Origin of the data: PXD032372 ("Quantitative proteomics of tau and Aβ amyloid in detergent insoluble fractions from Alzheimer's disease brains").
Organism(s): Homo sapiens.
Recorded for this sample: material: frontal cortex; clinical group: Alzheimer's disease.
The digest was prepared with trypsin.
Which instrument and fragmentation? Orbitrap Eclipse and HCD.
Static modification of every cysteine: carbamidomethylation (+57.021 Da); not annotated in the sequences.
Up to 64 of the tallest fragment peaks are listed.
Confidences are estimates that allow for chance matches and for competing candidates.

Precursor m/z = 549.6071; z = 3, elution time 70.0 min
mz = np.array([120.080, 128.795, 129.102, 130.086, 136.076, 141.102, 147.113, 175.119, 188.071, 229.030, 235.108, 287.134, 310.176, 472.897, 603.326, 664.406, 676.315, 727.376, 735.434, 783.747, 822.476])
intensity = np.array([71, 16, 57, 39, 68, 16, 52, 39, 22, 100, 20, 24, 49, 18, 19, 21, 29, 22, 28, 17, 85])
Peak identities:
y1 147.11
y2 310.18
y5 664.41
y6 735.43
y7 822.48
y1-H2O 129.10
y1-NH3 130.09
int. FS 235.11
int. SAQ 287.13
F immonium 120.08
Y immonium 136.08
Leading candidate: KEDFSSMSAQLLYK, high, 90%
Mods: none | Elemental formula: C73H115N17O24S | Precursor mass error: -1.6 ppm | Bond coverage: 5 of 13 | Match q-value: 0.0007 | Source protein: Rabankyrin-5 (ANKFY1, Q9P2R3) | Position in protein: 199-212 | Measured neutral mass: 1645.799 Da | Order taken from the database: K1-M7, Q10-L12